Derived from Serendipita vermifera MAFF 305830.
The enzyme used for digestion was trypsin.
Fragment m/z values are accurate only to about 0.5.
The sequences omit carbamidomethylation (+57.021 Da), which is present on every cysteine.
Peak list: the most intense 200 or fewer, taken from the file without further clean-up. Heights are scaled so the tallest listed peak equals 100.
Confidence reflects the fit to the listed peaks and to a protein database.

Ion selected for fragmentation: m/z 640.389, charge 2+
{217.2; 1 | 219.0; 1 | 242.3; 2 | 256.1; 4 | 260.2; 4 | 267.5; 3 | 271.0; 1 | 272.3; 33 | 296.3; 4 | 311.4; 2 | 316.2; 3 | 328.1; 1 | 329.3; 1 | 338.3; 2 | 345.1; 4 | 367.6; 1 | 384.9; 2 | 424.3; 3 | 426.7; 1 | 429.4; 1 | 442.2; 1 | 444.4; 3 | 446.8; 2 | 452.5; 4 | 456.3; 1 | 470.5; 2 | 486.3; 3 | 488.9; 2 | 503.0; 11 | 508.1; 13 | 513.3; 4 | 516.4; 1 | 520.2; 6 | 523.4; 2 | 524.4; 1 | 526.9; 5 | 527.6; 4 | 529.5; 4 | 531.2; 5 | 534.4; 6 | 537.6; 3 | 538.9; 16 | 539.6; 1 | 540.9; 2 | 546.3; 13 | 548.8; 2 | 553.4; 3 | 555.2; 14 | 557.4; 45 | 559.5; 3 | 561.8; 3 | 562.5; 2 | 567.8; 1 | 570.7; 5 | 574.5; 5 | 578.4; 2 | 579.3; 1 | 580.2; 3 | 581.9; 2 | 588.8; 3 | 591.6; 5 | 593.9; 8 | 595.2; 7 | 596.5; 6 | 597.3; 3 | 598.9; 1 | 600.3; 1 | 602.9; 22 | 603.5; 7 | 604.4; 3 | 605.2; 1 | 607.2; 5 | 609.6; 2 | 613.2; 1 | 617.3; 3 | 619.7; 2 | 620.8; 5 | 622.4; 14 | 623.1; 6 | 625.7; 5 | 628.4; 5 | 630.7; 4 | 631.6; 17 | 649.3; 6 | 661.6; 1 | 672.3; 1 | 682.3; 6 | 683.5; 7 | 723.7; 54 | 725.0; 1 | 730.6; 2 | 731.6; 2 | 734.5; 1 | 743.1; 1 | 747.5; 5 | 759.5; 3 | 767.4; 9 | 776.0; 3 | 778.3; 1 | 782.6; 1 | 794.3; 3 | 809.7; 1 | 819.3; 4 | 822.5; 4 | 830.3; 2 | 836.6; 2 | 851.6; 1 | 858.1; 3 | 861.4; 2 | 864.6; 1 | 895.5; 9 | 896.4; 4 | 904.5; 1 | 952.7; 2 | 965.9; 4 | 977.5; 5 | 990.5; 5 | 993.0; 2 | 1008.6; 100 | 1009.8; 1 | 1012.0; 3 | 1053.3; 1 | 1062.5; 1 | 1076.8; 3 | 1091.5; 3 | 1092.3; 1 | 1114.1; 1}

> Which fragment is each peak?
- 272.3: y3 +PVG
- 513.3: y5 +KI
- 723.7: y7 +PI
- 486.3: b5
- 557.4: b6 +A
- 767.4: b8 +PI
- 895.5: b9 +K
- 1008.6: b10 +I
- 602.9: b12++ +PV
- 990.5: b10-H2O
- 593.9: b12-H2O++
- 631.6: prec-H2O++
- 896.4: b9 isotope
- 1009.8: b10 isotope

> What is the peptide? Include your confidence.
VIDTGAPIKIPVG
Confidence: 0.99

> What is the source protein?
ATP synthase subunit beta (M408DRAFT_19768, A0A0C2X5T8), residues 629 to 641.

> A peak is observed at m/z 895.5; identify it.
m/z 895.5 = b9; the first 9 residues (VIDTGAPIK), charge 1+.

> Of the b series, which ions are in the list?
b5, b6, b8, b9, b10 and b12.